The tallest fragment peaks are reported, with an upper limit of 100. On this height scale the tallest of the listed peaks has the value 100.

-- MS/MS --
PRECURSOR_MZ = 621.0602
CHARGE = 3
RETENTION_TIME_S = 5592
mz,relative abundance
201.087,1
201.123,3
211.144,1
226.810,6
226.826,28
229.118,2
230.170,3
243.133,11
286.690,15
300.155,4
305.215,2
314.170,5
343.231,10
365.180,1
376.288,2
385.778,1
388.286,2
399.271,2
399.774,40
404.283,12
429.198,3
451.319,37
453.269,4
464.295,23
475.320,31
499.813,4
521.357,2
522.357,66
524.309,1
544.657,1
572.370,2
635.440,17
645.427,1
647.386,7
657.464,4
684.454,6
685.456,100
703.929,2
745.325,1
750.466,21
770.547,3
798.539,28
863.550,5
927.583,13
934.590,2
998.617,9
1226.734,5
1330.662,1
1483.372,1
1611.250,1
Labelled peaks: 451.32 [y1] | 522.36 [y2] | 635.44 [y3] | 750.47 [y4] | 863.55 [y5] | 934.59 [y6] | 404.28 [b1] | 475.32 [b2] | 572.37 [b3] | 685.46 [b4] | 798.54 [b5] | 927.58 [b6] | 998.62 [b7] | 1226.73 [b9] | 376.29 [a1] | 657.46 [a4] | 770.55 [a5] | 201.09 [int. EA] | 201.12 [int. LD-CO] | 211.14 [int. PL] | 229.12 [int. LD] | 243.13 [int. LE] | 300.16 [int. ALD] | 314.17 [int. LEA] | 429.20 [int. EALD] | 453.27 [int. PLLE] | 524.31 [int. PLLEA] | 305.22 [cleaved tag]
ID: [TMTpro]-VAPLLEALDIAK[TMTpro]
Confidence: 0.99
Mods: a TMTpro tag on the N-terminus and a TMTpro tag on K12
Elemental formula: C74[13C]14H151N15[15N]4O23
Theoretical neutral mass: 1860.1581 Da
Explained intensity: 71%
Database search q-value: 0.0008

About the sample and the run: The protein sample was treated with trypsin for digestion. These spectra were measured on Orbitrap Fusion Lumos.